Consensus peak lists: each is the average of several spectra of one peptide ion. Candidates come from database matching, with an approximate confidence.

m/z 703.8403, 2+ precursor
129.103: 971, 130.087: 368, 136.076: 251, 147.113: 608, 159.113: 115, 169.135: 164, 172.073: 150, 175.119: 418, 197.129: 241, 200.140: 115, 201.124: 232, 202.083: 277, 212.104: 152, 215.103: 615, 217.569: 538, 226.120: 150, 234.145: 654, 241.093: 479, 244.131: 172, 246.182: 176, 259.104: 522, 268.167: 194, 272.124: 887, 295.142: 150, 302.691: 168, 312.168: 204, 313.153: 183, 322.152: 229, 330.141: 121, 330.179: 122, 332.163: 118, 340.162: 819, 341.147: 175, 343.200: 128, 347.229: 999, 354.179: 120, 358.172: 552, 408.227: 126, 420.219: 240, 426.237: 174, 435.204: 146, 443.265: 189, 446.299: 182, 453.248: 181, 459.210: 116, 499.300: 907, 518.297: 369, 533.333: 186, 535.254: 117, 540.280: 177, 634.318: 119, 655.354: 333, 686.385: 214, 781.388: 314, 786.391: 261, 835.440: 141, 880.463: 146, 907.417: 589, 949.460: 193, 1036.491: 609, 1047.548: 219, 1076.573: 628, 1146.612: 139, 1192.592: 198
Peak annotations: y1+ = 147.11 | y2+ = 246.18 | y5+ = 518.30 | y6+ = 655.35 | y7+ = 786.39 | y8+ = 949.46 | y9+ = 1036.49 | y11+ = 1192.59 | b2+ = 215.10 | b3+ = 272.12 | y1-H2O+ = 129.10 | y1-NH3+ = 130.09 | y4-H2O+ = 443.27 | a3+ = 244.13 | internal VGVS = 343.20 | imm. Y = 136.08
Sequence: DVGVSYMHGQSVK
Match confidence: high, 99%
Could also be: none in contention
Monoisotopic mass: 1405.6660 Da; Matched intensity: 32%; Backbone bonds with an ion: 9 of 12; From protein: Long-chain fatty acid transport protein (fadL, P10384); Position in protein: 409-421; Organism: Escherichia coli

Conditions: Sample from Escherichia coli. Fragmentation: HCD.